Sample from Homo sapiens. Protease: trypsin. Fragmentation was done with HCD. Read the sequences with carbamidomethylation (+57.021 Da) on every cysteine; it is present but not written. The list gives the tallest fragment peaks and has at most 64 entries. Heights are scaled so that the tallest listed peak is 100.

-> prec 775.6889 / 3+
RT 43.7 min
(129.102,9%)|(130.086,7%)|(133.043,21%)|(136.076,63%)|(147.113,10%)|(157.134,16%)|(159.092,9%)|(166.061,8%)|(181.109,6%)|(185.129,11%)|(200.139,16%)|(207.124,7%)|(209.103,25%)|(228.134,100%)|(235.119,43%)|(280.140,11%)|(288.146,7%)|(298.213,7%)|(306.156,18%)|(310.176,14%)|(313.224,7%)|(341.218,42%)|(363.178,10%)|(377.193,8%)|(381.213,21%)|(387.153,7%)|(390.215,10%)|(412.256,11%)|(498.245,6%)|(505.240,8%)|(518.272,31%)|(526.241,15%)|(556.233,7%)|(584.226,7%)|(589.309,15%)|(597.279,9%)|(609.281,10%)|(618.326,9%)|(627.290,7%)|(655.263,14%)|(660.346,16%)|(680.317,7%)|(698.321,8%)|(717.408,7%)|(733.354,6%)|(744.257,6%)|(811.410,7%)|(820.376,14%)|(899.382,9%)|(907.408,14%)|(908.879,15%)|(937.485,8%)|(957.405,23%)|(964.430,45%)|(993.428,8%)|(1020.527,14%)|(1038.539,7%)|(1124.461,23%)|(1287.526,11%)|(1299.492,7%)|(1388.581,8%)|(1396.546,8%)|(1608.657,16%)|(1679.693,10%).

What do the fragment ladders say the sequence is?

The precursor ion (m/z 775.6889, charge 3+) has a neutral mass of 2324.045 Da.

The y ions, taken from the C-terminus, build up from water plus a proton (19.018):
y1 147.113: +128.095 = K
y2 310.176: +163.063 = Y
y3 381.213: +71.037 = A
y4 518.272: +137.059 = H
y5 589.309: +71.037 = A
y6 660.346: +71.037 = A
y7 820.376: +160.030 = C(+57.02)
y8 907.408: +87.032 = S
y9 964.430: +57.022 = G
y10 1124.461: +160.031 = C(+57.02)
y11 1287.526: +163.065 = Y
y12 1388.581: +101.055 = T
y14 1608.657: +220.076 = a gap that could be G + Y
y15 1679.693: +71.036 = A
Whole peptide (MH+) minus the last y ion: 645.36 = an unassigned stretch

b series, read from the N-terminus, beginning at a proton (1.007):
b2 228.134: +227.127 = a gap that could be A + R, or L/I + N, or Q + V
b3 341.218: +113.084 = L/I
b4 412.256: +71.038 = A
b(n) 717.408: +305.152 = an unassigned stretch
b(n) 937.485: +220.077 = a gap that could be G + Y
b(n) 1038.539: +101.054 = T

From b 412.256, y 1679.693 and the neutral mass: 234.11 = a gap that could be A + Y, or F + S, or H + P

Sequence with mass gaps: {227.127}LA{234.11}A{220.077}TYCGSCAAHAYK. L stands for leucine or isoleucine, which have the same mass.

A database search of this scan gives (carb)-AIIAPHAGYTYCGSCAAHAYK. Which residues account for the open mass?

- (carb)-AI: calculated 227.127, observed 227.127
- PH: calculated 234.112, observed 234.11
- GY: calculated 220.085, observed 220.077
Its calculated mass is 2324.047 Da, and the precursor gives 2324.045.

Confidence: almost certain
Identified fragments:
129.10  y1-H2O+
130.09  y1-NH3+
133.04  immonium C(cam)
136.08  immonium Y
147.11  y1+
157.13  int(IA-CO)
181.11  int(HA-CO)
185.13  int(IA)
200.14  a2+
207.12  int(PH-CO)
209.10  int(HA)
228.13  b2+
235.12  int(PH)
280.14  int(AAH)
298.21  int(IIA)
306.16  int(APH)
310.18  y2+
313.22  a3+
341.22  b3+
363.18  int(PHAG)
377.19  int(APHA)
381.21  y3+
412.26  b4+
518.27  y4+
526.24  int(PHAGY)
589.31  y5+
627.29  int(PHAGYT)
660.35  y6+
717.41  b7+
820.38  y7+
907.41  y8+
908.88  y16++
937.49  b9+
957.41  y17++
964.43  y9+
1020.53  b10-H2O+
1038.54  b10+
1124.46  y10+
1287.53  y11+
1388.58  y12+
1608.66  y14+
1679.69  y15+